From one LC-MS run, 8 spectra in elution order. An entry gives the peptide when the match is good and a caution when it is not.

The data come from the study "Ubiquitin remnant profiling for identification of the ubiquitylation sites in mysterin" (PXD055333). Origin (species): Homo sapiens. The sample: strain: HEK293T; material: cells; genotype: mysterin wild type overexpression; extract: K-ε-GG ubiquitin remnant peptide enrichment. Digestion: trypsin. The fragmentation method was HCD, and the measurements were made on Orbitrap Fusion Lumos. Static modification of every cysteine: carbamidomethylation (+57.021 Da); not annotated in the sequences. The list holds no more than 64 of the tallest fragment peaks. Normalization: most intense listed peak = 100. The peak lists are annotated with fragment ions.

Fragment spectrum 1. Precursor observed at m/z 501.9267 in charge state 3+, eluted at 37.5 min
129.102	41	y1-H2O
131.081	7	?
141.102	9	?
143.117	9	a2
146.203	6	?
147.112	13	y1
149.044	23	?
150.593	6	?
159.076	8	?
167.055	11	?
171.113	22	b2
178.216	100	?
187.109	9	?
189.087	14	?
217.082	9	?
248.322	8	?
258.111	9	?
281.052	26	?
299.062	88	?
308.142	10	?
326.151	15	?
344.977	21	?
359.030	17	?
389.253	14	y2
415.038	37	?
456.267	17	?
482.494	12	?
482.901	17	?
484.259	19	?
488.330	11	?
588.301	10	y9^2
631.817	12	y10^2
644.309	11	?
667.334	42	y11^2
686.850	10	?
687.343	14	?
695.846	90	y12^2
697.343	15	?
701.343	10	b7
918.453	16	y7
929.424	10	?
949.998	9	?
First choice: LGASEKDAEDVK(+114.04)K, 99%
Matched intensity: 32%; Observed mass: 1502.758 Da; Stretches of unproven order: E5-K6, A8-V11

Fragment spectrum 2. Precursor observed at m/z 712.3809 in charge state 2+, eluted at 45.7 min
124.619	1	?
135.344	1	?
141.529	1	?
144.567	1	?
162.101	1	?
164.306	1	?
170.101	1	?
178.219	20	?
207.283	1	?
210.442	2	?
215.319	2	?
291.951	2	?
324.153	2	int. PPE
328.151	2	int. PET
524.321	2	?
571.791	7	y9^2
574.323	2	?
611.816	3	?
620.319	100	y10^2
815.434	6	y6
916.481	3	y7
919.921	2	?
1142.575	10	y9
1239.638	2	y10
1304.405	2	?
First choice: IAPPETPDSK(+114.04)VR, 90%
Matched intensity: 74%; Observed mass: 1422.747 Da; Stretches of unproven order: I1-A2, P4-E5, P7-R12

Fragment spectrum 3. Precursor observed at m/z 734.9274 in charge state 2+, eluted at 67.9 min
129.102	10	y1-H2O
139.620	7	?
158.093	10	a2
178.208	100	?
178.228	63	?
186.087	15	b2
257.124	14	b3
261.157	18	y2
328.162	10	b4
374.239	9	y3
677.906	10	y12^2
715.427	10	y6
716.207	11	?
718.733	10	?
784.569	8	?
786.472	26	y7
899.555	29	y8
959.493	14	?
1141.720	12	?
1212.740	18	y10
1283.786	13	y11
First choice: NAAAK(+114.04)LAVEILNK, 99%
Matched intensity: 46%; Observed mass: 1467.840 Da; Stretches of unproven order: V8-I10, N12-K13

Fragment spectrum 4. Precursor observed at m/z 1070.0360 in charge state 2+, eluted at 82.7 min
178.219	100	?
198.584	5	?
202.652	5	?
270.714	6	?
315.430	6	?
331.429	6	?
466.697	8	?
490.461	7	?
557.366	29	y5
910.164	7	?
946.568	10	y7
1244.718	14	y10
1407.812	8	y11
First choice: DGIDDESYGQIFK(+114.04)PIISK, 60%
Observed mass: 2138.057 Da

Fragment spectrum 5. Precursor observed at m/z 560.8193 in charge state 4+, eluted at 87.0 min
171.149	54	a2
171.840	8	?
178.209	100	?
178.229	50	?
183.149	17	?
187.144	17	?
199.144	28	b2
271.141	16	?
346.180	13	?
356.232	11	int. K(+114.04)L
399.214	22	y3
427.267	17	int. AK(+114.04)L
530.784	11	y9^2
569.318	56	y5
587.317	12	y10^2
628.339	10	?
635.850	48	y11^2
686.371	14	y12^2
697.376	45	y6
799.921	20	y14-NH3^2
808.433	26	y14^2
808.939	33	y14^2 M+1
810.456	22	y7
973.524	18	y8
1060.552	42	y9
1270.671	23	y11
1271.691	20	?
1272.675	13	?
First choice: VVAK(+114.04)LPFTPLSYIQGLSHR, 99%
Matched intensity: 66%; Observed mass: 2239.248 Da; Stretches of unproven order: A3-L5, P6-F7, G15-L16, S17-R19

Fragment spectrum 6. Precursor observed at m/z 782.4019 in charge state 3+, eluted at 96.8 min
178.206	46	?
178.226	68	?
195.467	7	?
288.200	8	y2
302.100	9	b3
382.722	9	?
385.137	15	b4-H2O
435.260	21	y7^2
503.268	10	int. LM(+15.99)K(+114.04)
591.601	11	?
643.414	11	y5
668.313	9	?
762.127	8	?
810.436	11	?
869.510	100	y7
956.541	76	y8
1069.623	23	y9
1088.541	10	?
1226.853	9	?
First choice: DGETLEELM(+15.99)K(+114.04)LSPEELLLR, 90%
Matched intensity: 59%; Observed mass: 2344.184 Da; Stretches of unproven order: D1-E3, T4-K10, P13-E14, E15-L17, L18-R19

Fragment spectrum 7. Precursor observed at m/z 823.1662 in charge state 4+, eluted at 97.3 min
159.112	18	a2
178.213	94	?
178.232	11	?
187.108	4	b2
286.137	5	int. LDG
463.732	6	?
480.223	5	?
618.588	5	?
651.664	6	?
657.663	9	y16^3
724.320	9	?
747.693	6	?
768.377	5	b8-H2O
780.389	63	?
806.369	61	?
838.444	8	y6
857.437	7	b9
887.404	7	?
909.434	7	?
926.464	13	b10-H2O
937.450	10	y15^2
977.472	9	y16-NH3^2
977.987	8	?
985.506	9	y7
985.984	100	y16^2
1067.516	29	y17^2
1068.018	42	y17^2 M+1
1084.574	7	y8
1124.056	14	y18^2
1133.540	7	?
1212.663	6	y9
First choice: SVNSLDGLASVLYPGCDTLDKVFTYAK(+114.04)NK, 90%
Matched intensity: 50%; Observed mass: 3288.636 Da; Stretches of unproven order: S1-V2, N3-A9, S10-V11, G15-D20, T24-K29

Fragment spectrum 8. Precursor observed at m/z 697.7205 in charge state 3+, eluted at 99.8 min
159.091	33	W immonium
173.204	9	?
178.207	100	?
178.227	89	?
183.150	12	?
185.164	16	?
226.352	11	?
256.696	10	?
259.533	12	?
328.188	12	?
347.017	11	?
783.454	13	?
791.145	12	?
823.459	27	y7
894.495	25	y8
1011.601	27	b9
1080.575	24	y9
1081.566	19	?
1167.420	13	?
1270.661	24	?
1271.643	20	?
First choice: K(+114.04)SLVTASPLWASFLESLK, 60%
Observed mass: 2090.140 Da